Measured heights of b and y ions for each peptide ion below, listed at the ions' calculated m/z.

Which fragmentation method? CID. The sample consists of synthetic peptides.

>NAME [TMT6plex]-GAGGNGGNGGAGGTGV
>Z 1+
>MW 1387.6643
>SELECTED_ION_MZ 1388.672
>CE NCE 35
Product m/z,Relative,assignment
415.250,6,b3
472.272,6,b4
586.315,59,b5
643.336,21,b6
700.358,24,b7
746.343,4,y10
803.364,8,y11
814.401,75,b8
871.422,61,b9
928.443,58,b10
974.429,2,y13
999.481,78,b11
1031.450,2,y14
1056.502,56,b12
1113.523,61,b13
1214.571,100,b14
1271.593,48,b15

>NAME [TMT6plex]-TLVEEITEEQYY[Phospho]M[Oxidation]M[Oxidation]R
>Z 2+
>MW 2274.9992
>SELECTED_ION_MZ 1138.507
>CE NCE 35
Product m/z,Relative,assignment
322.154,1,y2
331.218,5,b1
444.302,22,b2
469.190,5,y3
543.370,40,b3
566.696,1,y7^2
631.217,9,y8^2
672.413,40,b4
681.741,9,y9^2
712.219,15,y4
738.283,7,y10^2
801.456,59,b5
802.804,25,y11^2
867.325,15,y12^2
875.283,37,y5
914.540,100,b6
916.860,10,y13^2
973.402,19,y14^2
1003.341,17,y6
1015.587,64,b7
1144.630,27,b8
1261.427,11,y8
1273.672,64,b9
1362.474,37,y9
1401.731,38,b10
1475.558,15,y10
1564.794,27,b11
1604.601,8,y11
1733.643,21,y12
1807.824,15,b12
1832.712,10,y13
1945.796,6,y14
1954.859,3,b13

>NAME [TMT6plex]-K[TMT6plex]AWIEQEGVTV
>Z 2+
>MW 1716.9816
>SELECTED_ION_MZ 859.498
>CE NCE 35
Product m/z,Relative,assignment
543.839,9,b5^2
587.428,4,b1
607.869,14,b6^2
658.465,6,b2
672.390,36,b7^2
700.901,88,b8^2
750.435,100,b9^2
800.959,34,b10^2
844.545,4,b3
957.629,9,b4
1086.671,10,b5
1214.730,5,b6
1343.772,3,b7
1400.794,2,b8
1499.862,2,b9

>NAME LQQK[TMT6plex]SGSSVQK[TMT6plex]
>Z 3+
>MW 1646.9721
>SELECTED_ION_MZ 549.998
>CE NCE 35
Product m/z,Relative,assignment
242.150,8,b2
252.671,2,y2^2
302.205,2,y3^2
364.237,10,b4^2
370.208,4,b3
376.276,43,y1
389.237,2,y5^2
407.753,15,b5^2
436.264,9,b6^2
461.264,9,y7^2
479.780,19,b7^2
504.334,100,y2
523.296,30,b8^2
572.830,47,b9^2
603.403,25,y3
636.859,22,b10^2
639.893,12,y8^2
690.435,22,y4
703.922,38,y9^2
727.466,5,b4
767.951,2,y10^2
777.467,13,y5
834.488,8,y6
871.520,4,b6
921.520,7,y7
958.552,2,b7

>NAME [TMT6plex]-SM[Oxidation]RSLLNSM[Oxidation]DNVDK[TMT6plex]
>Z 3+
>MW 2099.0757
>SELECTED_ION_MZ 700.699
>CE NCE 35
Product m/z,Relative,assignment
376.276,100,y1
491.303,50,y2
704.414,50,y4
805.397,25,b12^2
862.911,100,b13^2